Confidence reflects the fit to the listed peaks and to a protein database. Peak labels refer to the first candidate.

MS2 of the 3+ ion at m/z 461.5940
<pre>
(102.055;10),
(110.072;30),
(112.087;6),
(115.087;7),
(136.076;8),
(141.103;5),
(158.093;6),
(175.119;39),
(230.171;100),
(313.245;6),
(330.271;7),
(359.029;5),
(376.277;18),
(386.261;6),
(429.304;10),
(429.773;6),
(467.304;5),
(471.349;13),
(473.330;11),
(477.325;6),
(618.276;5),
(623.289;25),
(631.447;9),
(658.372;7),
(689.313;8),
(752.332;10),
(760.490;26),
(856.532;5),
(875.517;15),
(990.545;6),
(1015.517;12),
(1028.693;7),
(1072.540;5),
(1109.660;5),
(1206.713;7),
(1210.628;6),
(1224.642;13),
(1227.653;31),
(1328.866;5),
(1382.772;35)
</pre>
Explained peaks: 175.119 [y1], 631.447 [y3], 760.490 [y4], 875.517 [y5], 990.545 [y6], 623.289 [b3], 752.332 [b4], 158.093 [y1-NH3], 1382.772 [parent], 102.055 [immonium E], 112.087 [immonium R-NH3], 136.076 [immonium Y], 230.171 [cleaved tag]
Candidates, best first: {"(tmt)-YDDEVK(tmt)R": 0.99}
PTMs: a TMT 6/10/11-plex tag on the N-terminus and a TMT 6/10/11-plex tag on K6; Molecular formula: C55[13C]8H101N13[15N]2O19; Precursor error: -0.4 ppm; Backbone bonds with an ion: 5 of 6

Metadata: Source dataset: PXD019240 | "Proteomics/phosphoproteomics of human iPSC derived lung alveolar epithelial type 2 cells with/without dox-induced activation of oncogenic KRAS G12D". Taxonomy: Homo sapiens. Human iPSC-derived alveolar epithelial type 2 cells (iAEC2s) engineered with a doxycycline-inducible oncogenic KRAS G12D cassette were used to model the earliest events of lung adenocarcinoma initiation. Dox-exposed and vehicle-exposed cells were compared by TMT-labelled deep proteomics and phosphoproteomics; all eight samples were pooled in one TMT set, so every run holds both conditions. Proteolysis: trypsin. Measurements were performed with Q Exactive HF-X as the instrument. These are deconvoluted peaks, so an ion of higher charge, the precursor included, can appear at its 1+ m/z.